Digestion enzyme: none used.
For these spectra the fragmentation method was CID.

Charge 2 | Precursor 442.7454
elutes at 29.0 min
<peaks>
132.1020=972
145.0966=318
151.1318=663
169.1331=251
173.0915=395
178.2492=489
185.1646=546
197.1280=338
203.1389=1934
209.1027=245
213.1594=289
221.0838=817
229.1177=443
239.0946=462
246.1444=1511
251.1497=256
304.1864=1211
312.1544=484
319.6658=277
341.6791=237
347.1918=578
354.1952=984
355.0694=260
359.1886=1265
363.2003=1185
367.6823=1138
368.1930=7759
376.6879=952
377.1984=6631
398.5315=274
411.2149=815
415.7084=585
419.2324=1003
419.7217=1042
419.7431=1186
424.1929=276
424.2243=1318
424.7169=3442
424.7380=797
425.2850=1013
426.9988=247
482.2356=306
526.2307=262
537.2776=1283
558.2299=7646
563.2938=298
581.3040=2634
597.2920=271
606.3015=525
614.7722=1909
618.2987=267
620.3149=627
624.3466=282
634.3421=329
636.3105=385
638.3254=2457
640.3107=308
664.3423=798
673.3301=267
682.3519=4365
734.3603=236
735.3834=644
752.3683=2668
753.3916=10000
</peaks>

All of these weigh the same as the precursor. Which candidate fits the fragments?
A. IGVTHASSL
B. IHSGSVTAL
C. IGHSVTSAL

B fits best. Matching the b and y ions to the spectrum gives 3 for A, 11 for B and 6 for C.

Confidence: confident
Fragment assignments: 132.1020 [y1], 145.0966 [TA-CO internal], 173.0915 [TA internal], 203.1389 [y2], 251.1497 [b2], 304.1864 [y3], 341.6791 [b7^2+], 368.1930 [b8-H2O^2+], 377.1984 [b8^2+], 482.2356 [b5], 563.2938 [b6-H2O], 581.3040 [b6], 634.3421 [y7], 664.3423 [b7-H2O], 682.3519 [b7], 735.3834 [b8-H2O], 753.3916 [b8]